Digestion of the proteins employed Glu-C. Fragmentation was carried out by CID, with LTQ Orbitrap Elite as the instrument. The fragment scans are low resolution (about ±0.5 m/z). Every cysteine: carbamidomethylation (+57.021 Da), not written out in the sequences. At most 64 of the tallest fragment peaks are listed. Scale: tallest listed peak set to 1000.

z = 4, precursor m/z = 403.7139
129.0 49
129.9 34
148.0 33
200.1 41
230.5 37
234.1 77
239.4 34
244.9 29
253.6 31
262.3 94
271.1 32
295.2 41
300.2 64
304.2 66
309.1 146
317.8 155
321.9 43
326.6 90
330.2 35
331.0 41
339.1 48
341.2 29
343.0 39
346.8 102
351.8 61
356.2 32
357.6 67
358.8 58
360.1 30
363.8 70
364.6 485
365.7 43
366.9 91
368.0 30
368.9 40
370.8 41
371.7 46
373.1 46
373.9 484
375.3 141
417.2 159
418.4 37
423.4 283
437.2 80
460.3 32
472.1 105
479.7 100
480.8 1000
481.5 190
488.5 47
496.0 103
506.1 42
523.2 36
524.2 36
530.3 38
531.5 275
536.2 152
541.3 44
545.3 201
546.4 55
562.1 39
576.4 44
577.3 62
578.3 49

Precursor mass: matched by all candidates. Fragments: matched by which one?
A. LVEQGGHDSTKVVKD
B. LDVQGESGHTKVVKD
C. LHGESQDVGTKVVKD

Chosen: C (LHGESQDVGTKVVKD). Matches (b and y ions) = 6 for A, 8 for B and 14 for C.

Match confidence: almost certain
Ions assigned: y2 (262.3), b6++ (326.6), y7++ (373.9), b7-H2O++ (375.3), y8++ (423.4), b4 (437.2), y4 (460.3), y9++ (480.8), y10++ (545.3)